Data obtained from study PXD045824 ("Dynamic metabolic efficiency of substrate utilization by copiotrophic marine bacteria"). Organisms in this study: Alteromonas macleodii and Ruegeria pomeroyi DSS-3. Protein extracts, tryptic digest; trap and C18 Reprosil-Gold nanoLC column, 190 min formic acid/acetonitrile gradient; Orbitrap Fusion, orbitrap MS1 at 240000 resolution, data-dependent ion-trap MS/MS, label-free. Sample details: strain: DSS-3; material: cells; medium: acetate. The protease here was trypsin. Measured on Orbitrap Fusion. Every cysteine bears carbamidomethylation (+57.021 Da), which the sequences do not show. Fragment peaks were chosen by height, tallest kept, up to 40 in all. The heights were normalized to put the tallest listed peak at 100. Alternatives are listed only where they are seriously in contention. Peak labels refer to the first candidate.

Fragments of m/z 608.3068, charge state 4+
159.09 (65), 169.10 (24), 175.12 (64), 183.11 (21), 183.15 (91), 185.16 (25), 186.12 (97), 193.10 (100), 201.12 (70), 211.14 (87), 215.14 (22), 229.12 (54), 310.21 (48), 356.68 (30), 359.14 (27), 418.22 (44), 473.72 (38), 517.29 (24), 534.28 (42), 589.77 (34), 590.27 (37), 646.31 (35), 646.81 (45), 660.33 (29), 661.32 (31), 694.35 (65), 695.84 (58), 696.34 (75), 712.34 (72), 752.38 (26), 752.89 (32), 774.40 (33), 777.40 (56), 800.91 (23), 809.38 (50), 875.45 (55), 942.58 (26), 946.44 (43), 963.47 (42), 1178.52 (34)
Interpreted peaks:
mz,ion
175.12,y(1)
418.22,y(3)
517.29,y(4)
777.40,y(6)
963.47,y(8)
660.33,y(11)++
946.44,y(8)-NH3
473.72,y(8)-NH3++
661.32,b(12)-H2O++
186.12,a(2)
159.09,W immonium
Top hit: NVFGHTVQLDPMKGEPYVWGR (fairly high)
Modifications: none; Formula: C111H164N30O30S; Theoretical neutral mass: 2429.1950 Da; Error: +1.3 ppm; Explained intensity: 28%; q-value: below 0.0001; Measured neutral mass: 2429.198 Da; Order not fixed by the main ion series: N1-D10, P11-K13, G14-E15, P16-Y17, W19-G20